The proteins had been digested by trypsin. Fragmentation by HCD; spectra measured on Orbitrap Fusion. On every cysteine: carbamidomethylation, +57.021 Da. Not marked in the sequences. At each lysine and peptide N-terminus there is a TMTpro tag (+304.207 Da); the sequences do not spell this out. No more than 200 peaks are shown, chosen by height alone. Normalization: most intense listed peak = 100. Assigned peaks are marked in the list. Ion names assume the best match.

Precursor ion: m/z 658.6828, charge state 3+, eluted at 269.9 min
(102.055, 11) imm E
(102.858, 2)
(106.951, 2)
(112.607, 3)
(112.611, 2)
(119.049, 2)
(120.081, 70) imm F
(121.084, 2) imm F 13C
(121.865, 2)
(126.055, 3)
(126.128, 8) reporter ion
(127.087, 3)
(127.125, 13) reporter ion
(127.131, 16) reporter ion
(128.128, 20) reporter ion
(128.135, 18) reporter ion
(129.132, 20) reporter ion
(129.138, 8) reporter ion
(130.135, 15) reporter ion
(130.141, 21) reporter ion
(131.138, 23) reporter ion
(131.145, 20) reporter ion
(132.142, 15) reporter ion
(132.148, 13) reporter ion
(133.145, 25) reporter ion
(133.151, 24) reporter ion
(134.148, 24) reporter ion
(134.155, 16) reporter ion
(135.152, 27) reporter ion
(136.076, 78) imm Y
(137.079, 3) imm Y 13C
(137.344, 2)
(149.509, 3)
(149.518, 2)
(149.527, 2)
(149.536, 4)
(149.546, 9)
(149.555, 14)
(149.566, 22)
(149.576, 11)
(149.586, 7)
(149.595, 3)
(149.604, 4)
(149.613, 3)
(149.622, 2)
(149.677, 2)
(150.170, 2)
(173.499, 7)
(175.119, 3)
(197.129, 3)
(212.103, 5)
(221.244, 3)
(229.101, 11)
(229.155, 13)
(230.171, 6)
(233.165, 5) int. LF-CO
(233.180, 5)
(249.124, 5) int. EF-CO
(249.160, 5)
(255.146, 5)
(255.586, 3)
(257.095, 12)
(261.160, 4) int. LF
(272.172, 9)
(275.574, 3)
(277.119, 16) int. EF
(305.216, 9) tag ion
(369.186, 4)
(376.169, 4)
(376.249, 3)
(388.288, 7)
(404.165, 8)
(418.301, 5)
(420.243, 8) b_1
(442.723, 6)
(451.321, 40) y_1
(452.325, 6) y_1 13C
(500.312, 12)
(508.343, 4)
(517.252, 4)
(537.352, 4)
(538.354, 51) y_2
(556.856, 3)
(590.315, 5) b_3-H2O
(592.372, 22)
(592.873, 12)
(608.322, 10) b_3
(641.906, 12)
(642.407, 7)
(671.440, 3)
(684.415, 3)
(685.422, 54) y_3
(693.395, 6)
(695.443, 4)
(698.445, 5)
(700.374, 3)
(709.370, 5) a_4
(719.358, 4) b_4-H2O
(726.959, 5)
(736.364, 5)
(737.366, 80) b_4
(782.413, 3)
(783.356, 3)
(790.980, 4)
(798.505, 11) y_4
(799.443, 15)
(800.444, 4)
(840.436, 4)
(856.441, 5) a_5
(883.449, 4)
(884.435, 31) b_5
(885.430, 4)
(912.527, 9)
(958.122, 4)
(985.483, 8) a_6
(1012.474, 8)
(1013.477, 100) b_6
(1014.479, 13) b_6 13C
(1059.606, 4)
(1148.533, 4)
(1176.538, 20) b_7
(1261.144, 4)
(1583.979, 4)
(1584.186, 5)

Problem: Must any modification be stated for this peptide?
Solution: Negative.

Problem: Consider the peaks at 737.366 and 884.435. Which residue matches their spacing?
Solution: A difference of 147.069 is observed; it matches phenylalanine (F), residue mass 147.068.

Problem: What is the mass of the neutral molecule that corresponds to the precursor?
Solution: Subtract 1.00728 from the m/z and multiply the result by 3: 1973.027 Da.

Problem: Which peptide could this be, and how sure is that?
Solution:
#1 DTSEFEYLFSK	confident

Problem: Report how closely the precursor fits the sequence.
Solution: The mass error is -0.7 ppm, as the calculated m/z is 658.6832.